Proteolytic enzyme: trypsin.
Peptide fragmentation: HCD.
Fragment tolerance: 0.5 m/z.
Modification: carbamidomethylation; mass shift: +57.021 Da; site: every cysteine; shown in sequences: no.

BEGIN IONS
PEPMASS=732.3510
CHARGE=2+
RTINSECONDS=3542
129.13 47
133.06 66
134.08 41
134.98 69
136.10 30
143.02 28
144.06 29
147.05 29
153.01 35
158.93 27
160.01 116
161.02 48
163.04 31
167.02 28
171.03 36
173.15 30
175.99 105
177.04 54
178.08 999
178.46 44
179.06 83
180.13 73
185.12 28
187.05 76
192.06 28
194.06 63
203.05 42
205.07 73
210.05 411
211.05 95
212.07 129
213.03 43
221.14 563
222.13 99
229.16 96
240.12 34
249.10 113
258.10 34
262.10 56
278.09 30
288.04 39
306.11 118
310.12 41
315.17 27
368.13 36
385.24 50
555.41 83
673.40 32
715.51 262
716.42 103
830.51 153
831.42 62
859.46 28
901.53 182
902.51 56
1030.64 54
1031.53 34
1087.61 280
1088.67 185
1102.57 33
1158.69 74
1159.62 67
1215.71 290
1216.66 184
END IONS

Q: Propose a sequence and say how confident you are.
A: TFGAGEADCGLRPL
Posterior probability: 99%

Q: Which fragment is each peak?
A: y2 +PL = 229.16, y3 +R = 385.24, y5 +GL = 555.41, y6 +C = 715.51, y7 +D = 830.51, y8 +A = 901.53, y9 +E = 1030.64, y10 +G = 1087.61, y11 +A = 1158.69, y12 +G = 1215.71, b2 +TF = 249.10, b3 +G = 306.11, a2 = 221.14, y6 iso1 = 716.42, y7 iso1 = 831.42, y8 iso1 = 902.51, y9 iso1 = 1031.53, y10 iso1 = 1088.67, y11 iso1 = 1159.62, y12 iso1 = 1216.66

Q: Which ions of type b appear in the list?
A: b2 and b3.

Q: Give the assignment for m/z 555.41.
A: The peak at m/z 555.41 belongs to y5, i.e. the last 5 residues (GLRPL), charge 1+.

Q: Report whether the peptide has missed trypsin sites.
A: Missed sites: 0.